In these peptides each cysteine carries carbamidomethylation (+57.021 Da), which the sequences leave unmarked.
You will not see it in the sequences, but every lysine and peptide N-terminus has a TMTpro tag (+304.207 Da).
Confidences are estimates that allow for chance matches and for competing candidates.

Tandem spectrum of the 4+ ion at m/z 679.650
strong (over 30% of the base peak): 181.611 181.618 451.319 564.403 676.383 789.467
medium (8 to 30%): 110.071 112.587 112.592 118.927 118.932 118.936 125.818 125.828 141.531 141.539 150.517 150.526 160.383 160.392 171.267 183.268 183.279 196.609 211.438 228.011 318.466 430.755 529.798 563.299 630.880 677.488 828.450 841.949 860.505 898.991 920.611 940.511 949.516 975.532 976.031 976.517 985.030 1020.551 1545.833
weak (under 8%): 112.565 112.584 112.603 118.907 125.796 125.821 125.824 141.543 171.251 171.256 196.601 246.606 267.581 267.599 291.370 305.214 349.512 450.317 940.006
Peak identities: imm(H) (110.07), whole tag (305.21), y1 (451.32), b2 (563.30), y2 (564.40), b3 (676.38), y3 (677.49), b4 (789.47), b12(2+) (841.95), b5 (860.51), y6 (920.61), b14-H2O(2+) (940.01), b14-H2O(2+) iso1 (940.51), b15-H2O(2+) (975.53), b15-H2O(2+) iso1 (976.03), b11 (1545.83)
Peptide call: EELLANTELVEHITAALIK - high
Modifications: only the fixed ones
Bond coverage: 10 of 18
Measured neutral mass: 2714.571 Da
Order not fixed by the main ion series: E1-E2, N6-E11, T14-A16

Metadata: Material from Homo sapiens was analysed. The peptides result from digestion with trypsin. MS instrument: Orbitrap Eclipse | fragmentation: HCD.